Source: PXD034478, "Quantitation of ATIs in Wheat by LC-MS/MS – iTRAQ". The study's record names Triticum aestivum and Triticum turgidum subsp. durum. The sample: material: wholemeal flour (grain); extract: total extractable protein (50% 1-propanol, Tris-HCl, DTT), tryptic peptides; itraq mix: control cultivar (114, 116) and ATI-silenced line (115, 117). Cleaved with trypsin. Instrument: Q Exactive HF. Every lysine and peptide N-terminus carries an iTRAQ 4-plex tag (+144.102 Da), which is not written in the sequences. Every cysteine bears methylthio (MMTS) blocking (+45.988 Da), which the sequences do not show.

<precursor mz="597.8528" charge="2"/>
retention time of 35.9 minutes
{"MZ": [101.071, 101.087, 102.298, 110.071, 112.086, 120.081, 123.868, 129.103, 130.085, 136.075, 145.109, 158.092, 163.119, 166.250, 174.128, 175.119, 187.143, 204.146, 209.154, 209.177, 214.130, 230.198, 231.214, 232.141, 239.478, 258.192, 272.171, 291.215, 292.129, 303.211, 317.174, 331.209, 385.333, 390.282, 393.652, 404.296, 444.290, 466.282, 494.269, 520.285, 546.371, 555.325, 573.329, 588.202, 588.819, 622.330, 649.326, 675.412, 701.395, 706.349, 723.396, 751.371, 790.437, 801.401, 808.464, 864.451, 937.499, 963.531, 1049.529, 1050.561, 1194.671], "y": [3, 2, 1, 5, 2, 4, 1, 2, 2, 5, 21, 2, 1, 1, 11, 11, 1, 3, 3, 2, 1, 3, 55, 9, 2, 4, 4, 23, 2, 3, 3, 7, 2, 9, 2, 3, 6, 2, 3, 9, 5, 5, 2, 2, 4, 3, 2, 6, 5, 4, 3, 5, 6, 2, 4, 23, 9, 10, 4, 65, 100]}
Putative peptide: LFDEGVVK
Chance of being right: 0.99
Modifications: only the fixed ones | Error: +0.9 ppm | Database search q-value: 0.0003 | Precursor neutral mass: 1193.691 Da | Order not fixed by the main ion series: none
Ions assigned: imm(F) (120.081); cleaved tag (145.109); a1 (230.198); b1 (258.192); y1 (291.215); y2 (390.282); b3 (520.285); y4 (546.371); b4 (649.326); y5 (675.412); b5 (706.349); y6 (790.437); y7 (937.499)
Apparently also in the isolation window: SVYQELGVR (2+, m/z 597.83): y1 (175.119); b2 (331.209); y4 (444.290); b3 (494.269); y5 (573.329); b4 (622.330); y6 (701.395); b5 (751.371); b6 (864.451)